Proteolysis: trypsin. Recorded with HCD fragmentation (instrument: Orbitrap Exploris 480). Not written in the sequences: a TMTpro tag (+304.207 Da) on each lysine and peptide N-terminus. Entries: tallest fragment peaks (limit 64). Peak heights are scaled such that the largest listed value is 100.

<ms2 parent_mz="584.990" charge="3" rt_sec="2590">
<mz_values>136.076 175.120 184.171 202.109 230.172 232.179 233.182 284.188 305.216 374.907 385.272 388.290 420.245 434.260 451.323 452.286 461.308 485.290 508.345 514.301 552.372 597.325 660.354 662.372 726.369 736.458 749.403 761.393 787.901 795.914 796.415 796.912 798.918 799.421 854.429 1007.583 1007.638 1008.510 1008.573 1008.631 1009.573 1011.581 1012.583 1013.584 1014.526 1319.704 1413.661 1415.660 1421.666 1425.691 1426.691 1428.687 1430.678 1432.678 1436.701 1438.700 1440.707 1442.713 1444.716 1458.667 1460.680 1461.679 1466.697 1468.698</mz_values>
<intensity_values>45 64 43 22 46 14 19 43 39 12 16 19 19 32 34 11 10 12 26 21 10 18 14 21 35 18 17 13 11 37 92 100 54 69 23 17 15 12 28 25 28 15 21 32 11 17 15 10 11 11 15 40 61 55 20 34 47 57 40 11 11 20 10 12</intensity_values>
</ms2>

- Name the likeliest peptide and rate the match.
  * EYEQYKER (98%)

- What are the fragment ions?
    136.076 imm Y
  175.120 y1
  305.216 cleaved tag
  434.260 b1
  514.301 y5++
  597.325 b2
  660.354 y7++
  726.369 b3
  854.429 b4
  1319.704 y7

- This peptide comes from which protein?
  STAM-binding protein (Stambp, Q9CQ26), residues 117 to 124.

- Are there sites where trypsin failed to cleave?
  It contains 1, located after K6.

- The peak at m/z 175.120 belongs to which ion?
  For m/z 175.120, the assignment is y1: the last residue (R), charge 1+.